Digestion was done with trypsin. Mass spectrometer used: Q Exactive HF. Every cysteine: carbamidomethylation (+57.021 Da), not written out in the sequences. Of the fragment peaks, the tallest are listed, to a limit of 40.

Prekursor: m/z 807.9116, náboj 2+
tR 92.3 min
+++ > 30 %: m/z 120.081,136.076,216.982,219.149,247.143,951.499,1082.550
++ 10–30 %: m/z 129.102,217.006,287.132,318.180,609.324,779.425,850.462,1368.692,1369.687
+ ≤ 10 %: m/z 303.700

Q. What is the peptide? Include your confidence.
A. FVASQMTAAVFDTVK
Reliability: 99%
Next best: n/a

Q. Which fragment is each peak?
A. {"imm F": 120.081, "y1-H2O": 129.102, "a2": 219.149, "b2": 247.143, "ASQ internal": 287.132, "b3": 318.180, "y5": 609.324, "y7": 779.425, "y8": 850.462, "y10": 1082.550}